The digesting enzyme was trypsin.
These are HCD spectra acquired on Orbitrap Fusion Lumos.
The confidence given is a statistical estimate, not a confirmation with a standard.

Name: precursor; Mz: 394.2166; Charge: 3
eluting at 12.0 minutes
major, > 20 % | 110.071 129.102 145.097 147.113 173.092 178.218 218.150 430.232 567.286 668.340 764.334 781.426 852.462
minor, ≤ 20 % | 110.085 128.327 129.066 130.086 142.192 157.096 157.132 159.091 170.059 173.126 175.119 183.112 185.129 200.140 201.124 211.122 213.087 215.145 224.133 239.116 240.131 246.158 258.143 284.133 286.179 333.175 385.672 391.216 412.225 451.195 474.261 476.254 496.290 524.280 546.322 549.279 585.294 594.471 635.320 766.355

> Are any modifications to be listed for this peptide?
None to report.

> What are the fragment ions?
- y1 +K, 147.11
- y2 +A, 218.15
- y3 +D, 333.18
- y4 +P, 430.23
- y5 +H, 567.29
- y6 +T, 668.34
- y7 +L, 781.43
- y7++, 391.22
- y8 +A, 852.46
- b2 +AG, 129.07
- y1-H2O, 129.10
- y1-NH3, 130.09
- y2-NH3, 201.12
- y4-H2O, 412.23
- y5-H2O, 549.28
- a3, 200.14
- int. TA-CO, 145.10
- int. GV, 157.10
- int. AL-CO, 157.13
- int. TA, 173.09
- int. AL, 185.13
- int. PD, 213.09
- int. TH, 239.12
- int. GVT, 258.14
- int. TAL, 286.18
- int. THPD, 451.20
- Imm-H, 110.07

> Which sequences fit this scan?
AGVTALTHPDAK
Probability: 99%
Alternatives: -